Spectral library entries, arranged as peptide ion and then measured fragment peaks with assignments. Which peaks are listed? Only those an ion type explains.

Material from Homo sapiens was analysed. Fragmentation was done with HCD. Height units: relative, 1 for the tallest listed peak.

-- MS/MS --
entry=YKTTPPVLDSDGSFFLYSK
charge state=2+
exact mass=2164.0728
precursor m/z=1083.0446
#mz,Abund,ion
129.102,1.00,y1-18
836.414,0.99,y15^2+
1671.825,0.61,y15
292.164,0.39,b2
397.207,0.31,y3
234.144,0.30,y2
136.075,0.27,Imm-Y
494.260,0.25,b4
120.081,0.19,Imm-F
948.480,0.19,y8
1574.771,0.18,y14
476.249,0.17,b4-18
1150.534,0.16,y10
393.212,0.15,b3
1265.573,0.15,y11
147.112,0.14,y1
510.290,0.14,y4
294.179,0.12,int. PPV
522.292,0.11,int. PPVLD
1378.655,0.11,y12
657.359,0.09,y5
407.262,0.08,int. PPVL
275.139,0.08,b2-17
216.133,0.07,y2-18
1873.922,0.07,y17
375.200,0.06,b3-18
1074.035,0.06,p-18^2+
130.086,0.06,y1-17
1063.500,0.06,y9
Est. probability: 99%

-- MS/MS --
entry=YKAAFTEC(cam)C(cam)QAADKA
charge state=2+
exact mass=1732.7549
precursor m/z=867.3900
#mz,Abund,ion
1442.602,1.00,y13
292.164,0.89,b2
1153.461,0.72,y10
1300.527,0.61,y11
1371.565,0.56,y12
363.202,0.54,b3
218.149,0.54,y2
136.075,0.42,Imm-Y
923.365,0.31,y8
333.176,0.28,y3
434.239,0.27,b4
1052.409,0.27,y9
404.213,0.25,y4
120.080,0.24,Imm-F
275.139,0.22,b2-17
785.852,0.20,y14^2+
581.310,0.20,b5
345.192,0.17,b3-18
1516.606,0.17,b13
475.248,0.15,y5
858.376,0.14,p-18^2+
271.176,0.14,int. KAA
1401.589,0.13,b12
763.338,0.13,y7
201.123,0.12,y2-17
1330.563,0.11,b11
682.353,0.11,b6
Est. probability: 90%